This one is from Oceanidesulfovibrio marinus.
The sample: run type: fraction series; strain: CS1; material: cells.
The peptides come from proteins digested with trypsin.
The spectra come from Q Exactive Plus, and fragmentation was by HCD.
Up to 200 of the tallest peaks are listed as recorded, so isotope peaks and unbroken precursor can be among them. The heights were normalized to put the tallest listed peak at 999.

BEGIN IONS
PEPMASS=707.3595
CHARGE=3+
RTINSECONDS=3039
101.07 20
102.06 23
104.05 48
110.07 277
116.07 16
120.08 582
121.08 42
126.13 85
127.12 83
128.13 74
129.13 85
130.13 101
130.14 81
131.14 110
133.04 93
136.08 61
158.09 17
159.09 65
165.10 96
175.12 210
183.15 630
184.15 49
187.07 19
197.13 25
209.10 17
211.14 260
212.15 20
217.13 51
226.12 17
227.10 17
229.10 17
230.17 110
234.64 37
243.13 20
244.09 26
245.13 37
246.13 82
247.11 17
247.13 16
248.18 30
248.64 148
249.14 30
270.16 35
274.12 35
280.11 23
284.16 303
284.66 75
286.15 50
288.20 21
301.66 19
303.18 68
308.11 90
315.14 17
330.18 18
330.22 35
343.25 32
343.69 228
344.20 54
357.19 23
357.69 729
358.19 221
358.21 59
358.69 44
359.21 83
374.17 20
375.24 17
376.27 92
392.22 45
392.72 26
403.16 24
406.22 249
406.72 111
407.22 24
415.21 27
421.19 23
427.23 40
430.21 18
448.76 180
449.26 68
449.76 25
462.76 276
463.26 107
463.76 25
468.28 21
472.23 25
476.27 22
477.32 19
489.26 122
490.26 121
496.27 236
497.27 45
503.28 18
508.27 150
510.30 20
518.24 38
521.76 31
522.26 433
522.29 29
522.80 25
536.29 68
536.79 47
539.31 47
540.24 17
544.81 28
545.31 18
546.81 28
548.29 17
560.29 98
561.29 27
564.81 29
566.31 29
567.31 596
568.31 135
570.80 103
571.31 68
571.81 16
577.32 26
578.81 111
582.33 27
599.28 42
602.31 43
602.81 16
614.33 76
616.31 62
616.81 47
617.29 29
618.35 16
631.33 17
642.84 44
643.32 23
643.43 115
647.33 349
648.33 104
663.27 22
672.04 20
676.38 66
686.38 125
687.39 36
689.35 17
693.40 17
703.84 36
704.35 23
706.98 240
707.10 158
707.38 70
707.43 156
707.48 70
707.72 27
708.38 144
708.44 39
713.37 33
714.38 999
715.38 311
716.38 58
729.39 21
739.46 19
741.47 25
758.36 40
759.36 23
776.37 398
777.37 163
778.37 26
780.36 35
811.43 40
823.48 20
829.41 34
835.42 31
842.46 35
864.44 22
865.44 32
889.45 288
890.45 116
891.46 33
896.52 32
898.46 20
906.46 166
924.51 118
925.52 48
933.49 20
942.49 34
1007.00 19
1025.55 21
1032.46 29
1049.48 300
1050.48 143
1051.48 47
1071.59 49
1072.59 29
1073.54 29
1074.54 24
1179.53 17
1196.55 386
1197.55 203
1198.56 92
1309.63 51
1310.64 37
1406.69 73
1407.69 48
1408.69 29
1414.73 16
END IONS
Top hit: (+229.16)-EHAFPIFC(+57.02)LESAWQR
P(correct): 99%
Precursor mass error: +2.6 ppm | Share of listed intensity explained: 72% | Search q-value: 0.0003 | Neutral mass: 2119.057 Da
Fragment matches:
175.12	y1
303.18	y2
489.26	y3
245.13	y3^2
560.29	y4
647.33	y5
776.37	y6
889.45	y7
1049.48	y8
1196.55	y9
1309.63	y10
1406.69	y11
703.84	y11^2
359.21	b1
496.27	b2
248.64	b2^2
567.31	b3
284.16	b3^2
714.38	b4
357.69	b4^2
811.43	b5
406.22	b5^2
924.51	b6
462.76	b6^2
1071.59	b7
536.29	b7^2
616.31	b8^2
158.09	y1-NH3
286.15	y2-NH3
472.23	y3-NH3
758.36	y6-H2O
1032.46	y8-NH3
1179.53	y9-NH3
468.28	a2
539.31	a3
686.38	a4
896.52	a6
183.15	internal PI-CO
209.10	internal HA
211.14	internal PI
243.13	internal LE
246.13	internal C(+57.02)L-CO
274.12	internal C(+57.02)L
280.11	internal FC(+57.02)-CO
308.11	internal FC(+57.02)
315.14	internal WQ
358.21	internal FPI
403.16	internal C(+57.02)LE
421.19	internal IFC(+57.02)
518.24	internal PIFC(+57.02)
631.33	internal PIFC(+57.02)L
101.07	imm. Q
102.06	imm. E
110.07	imm. H
120.08	imm. F
133.04	imm. C(cam)
159.09	imm. W
230.17	intact tag
126.13	reporter
127.12	reporter
128.13	reporter
129.13	reporter
130.13	reporter
130.14	reporter
131.14	reporter
121.08	imm. F 13C
184.15	internal PI-CO 13C
212.15	internal PI 13C
247.13	internal C(+57.02)L-CO 13C
249.14	b2^2 13C
284.66	b3^2 13C
358.19	b4^2 13C
358.69	b4^2 13C2
406.72	b5^2 13C
407.22	b5^2 13C2
463.26	b6^2 13C
463.76	b6^2 13C2
497.27	b2 13C
536.79	b7^2 13C
561.29	y4 13C
568.31	b3 13C
616.81	b8^2 13C
648.33	y5 13C
687.39	a4 13C
704.35	y11^2 13C
715.38	b4 13C
716.38	b4 13C2
759.36	y6-H2O 13C
777.37	y6 13C
778.37	y6 13C2
890.45	y7 13C
891.46	y7 13C2
925.52	b6 13C
1050.48	y8 13C
1051.48	y8 13C2
1072.59	b7 13C
1197.55	y9 13C
1198.56	y9 13C2
1310.64	y10 13C
1407.69	y11 13C
1408.69	y11 13C2